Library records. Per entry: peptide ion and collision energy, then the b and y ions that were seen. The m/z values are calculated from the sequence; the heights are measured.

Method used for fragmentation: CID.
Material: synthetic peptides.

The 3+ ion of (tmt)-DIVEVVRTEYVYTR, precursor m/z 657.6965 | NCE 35
276.17 2 y2
345.20 7 b1
439.23 4 y3
458.28 8 b2
520.82 12 b7(2+)
538.30 6 y4
544.28 4 y8(2+)
557.35 12 b3
571.34 7 b8(2+)
593.81 6 y9(2+)
635.86 54 b9(2+)
643.35 100 y10(2+)
686.39 28 b4
701.36 15 y5
707.87 4 y11(2+)
717.40 8 b10(2+)
757.40 4 y12(2+)
766.93 27 b11(2+)
785.46 10 b5
813.95 7 y13(2+)
830.40 3 y6
848.46 26 b12(2+)
884.53 4 b6
898.99 19 b13(2+)
931.45 11 y7
1087.55 3 y8
1141.68 2 b8

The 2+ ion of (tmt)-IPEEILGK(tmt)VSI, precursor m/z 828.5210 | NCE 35
343.25 28 b1
569.35 5 b3
657.40 4 y10(2+)
669.92 18 b8(2+)
675.46 2 y4
698.39 7 b4
719.46 23 b9(2+)
732.48 15 y5
762.97 11 b10(2+)
811.48 5 b5
845.57 10 y6
924.56 6 b6
958.65 8 y7
981.58 1 b7
1087.69 8 y8
1216.73 1 y9
1313.79 100 y10

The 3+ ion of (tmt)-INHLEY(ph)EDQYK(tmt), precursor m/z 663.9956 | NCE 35
297.68 9 b3(2+)
343.25 2 b1
354.22 13 b4(2+)
376.28 63 y1
418.75 49 b5(2+)
456.24 2 y5(2+)
457.30 11 b2
539.34 69 y2
540.26 97 b6(2+)
577.75 3 y6(2+)
594.36 37 b3
604.78 44 b7(2+)
642.27 10 y7(2+)
667.40 5 y3
698.82 10 y8(2+)
707.44 25 b4
726.32 100 b9(2+)
767.34 3 y9(2+)
782.42 33 y4
807.86 34 b10(2+)
824.37 3 y10(2+)
836.48 14 b5
911.47 13 y5
1079.51 2 b6
1154.50 11 y6
1208.56 2 b7
1283.54 2 y7
1323.58 4 b8

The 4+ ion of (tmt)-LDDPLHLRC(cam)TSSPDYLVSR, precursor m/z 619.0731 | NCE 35
262.15 3 y2
319.19 1 y5(2+)
343.25 6 b1
361.22 14 y3
376.70 10 y6(2+)
425.23 35 y7(2+)
450.58 1 b9(3+)
458.28 11 b2
460.76 5 b6(2+)
468.74 4 y8(2+)
474.30 18 y4
484.26 4 b10(3+)
512.26 3 y9(2+)
513.27 10 b11(3+)
517.30 1 b7(2+)
518.60 4 y13(3+)
542.28 20 b12(3+)
562.78 3 y10(2+)
564.28 21 y14(3+)
573.31 67 b3
574.63 21 b13(3+)
595.35 6 b8(2+)
634.33 100 y16(3+)
637.37 18 y5
667.33 21 b15(3+)
670.36 9 b4
672.67 15 y17(3+)
675.36 2 b9(2+)
705.02 10 b16(3+)
711.01 2 y18(3+)
720.85 7 y12(2+)
725.89 4 b10(2+)
738.05 2 b17(3+)
752.39 11 y6
767.06 4 b18(3+)
769.40 8 b11(2+)
777.39 14 y13(2+)
783.45 9 b5
812.92 41 b12(2+)
845.92 23 y14(2+)
849.45 30 y7
861.45 1 b13(2+)
902.46 2 y15(2+)
918.96 15 b14(2+)
920.50 5 b6
936.48 4 y8
1000.49 8 b15(2+)
1008.50 1 y17(2+)
1023.51 1 y9

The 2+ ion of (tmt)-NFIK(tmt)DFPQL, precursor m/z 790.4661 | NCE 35
344.21 3 b1
357.21 6 y3
481.32 5 b4(2+)
491.28 5 b2
504.28 8 y4
538.83 100 b5(2+)
604.37 4 b3
612.36 27 b6(2+)
660.89 9 b7(2+)
724.92 23 b8(2+)
961.62 2 b4
976.57 5 y6
1076.65 24 b5
1089.65 3 y7
1223.72 12 b6
1236.72 3 y8

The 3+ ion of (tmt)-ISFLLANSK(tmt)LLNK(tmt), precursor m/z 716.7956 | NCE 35
343.25 15 b1
376.28 12 y1
430.29 10 b2
490.32 23 y2
537.38 8 y5(2+)
577.35 15 b3
580.89 15 y6(2+)
603.40 24 y3
637.91 21 y7(2+)
673.43 30 y8(2+)
690.44 26 b4
729.97 15 y9(2+)
773.49 36 b10(2+)
786.52 23 y10(2+)
803.52 21 b5
830.03 33 b11(2+)
860.05 24 y11(2+)
874.56 14 b6
887.06 35 b12(2+)
903.57 100 y12(2+)
988.60 34 b7
1073.74 3 y5
1075.63 4 b8
1160.78 3 y6
1274.82 4 y7
1345.86 3 y8
1458.94 2 y9

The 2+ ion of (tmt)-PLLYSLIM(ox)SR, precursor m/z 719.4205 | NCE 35
440.31 67 b2
553.39 100 b3
803.49 33 b5
885.45 67 y7
916.57 67 b6
998.53 33 y8
1029.65 67 b7